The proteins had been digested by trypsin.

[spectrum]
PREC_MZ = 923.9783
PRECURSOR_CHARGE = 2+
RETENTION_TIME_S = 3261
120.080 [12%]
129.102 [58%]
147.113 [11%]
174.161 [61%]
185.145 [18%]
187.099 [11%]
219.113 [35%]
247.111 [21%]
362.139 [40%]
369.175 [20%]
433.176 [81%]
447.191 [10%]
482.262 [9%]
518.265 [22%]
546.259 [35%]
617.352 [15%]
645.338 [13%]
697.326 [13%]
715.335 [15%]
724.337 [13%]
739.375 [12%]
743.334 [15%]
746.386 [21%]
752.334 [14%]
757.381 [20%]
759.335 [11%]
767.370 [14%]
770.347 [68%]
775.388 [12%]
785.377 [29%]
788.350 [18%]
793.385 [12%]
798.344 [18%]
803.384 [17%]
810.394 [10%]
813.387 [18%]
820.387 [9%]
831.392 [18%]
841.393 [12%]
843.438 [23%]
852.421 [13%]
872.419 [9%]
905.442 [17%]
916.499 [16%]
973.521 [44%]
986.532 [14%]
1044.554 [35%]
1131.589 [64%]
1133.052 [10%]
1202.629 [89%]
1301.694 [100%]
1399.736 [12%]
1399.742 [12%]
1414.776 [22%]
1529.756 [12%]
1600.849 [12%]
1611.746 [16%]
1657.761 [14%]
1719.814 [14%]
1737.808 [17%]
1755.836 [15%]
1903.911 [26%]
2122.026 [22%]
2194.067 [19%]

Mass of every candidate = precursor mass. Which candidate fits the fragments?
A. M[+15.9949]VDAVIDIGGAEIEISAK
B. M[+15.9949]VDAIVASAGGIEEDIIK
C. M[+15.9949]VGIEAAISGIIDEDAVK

Answer: B, M[+15.9949]VDAIVASAGGIEEDIIK. Series b and y, matched ions: 8 for A, 14 for B and 5 for C.

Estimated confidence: 0.99
Peak identities: {"147.11": "y(1)", "617.35": "y(5)", "916.50": "y(8)", "973.52": "y(9)", "1044.55": "y(10)", "1131.59": "y(11)", "1202.63": "y(12)", "1301.69": "y(13)", "1414.78": "y(14)", "1600.85": "y(16)", "247.11": "b(2)", "362.14": "b(3)", "433.18": "b(4)", "546.26": "b(5)", "129.10": "y(1)-H2O", "369.18": "b(4)-CH4SO", "482.26": "b(5)-CH4SO", "518.27": "a(5)"}